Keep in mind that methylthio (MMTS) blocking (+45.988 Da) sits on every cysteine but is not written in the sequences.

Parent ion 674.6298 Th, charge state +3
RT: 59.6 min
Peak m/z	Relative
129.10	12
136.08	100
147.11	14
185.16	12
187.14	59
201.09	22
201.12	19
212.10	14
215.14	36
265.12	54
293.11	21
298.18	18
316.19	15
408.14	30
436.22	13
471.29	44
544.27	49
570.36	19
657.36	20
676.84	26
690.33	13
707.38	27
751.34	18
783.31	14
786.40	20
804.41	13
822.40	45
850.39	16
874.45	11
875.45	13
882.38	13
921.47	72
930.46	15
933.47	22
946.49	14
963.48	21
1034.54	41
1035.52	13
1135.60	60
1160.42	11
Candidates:
1. YEDICPSTHNMDVPNIK (secure, 99%)
Mods: only the fixed ones; Calculated mass: 2020.8693 Da; Backbone bonds with an ion: 7 of 16; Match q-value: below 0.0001; Measured neutral mass: 2020.868 Da; Residues whose order the peaks leave open: Y1-E2, P6-D12, P14-I16
Peak identities: 129.10 -> y1-18; 136.08 -> imm Y; 147.11 -> y1; 265.12 -> a2; 293.11 -> b2; 408.14 -> b3; 471.29 -> y4; 570.36 -> y5; 676.84 -> y12^2; 751.34 -> y13^2
Likely also present: TLTIVDTGIGMTK, charge 2, m/z 675.37; its peaks: 215.14 -> b2; 316.19 -> b3; 436.22 -> y4; 707.38 -> y7; 822.40 -> y8; 921.47 -> y9; 1135.60 -> y11

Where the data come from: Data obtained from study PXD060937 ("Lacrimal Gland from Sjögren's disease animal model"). Sampled organism(s): Mus musculus. Conditions of this sample: material: lacrimal gland; strain: NOR/LtJ (NOD-derived); health: Sjögren's disease model (dry eye); time: 38 weeks of age; extract: urea lysate, S-Trap tryptic digest. Proteolysis: trypsin. Acquisition: HCD on Orbitrap Fusion ETD.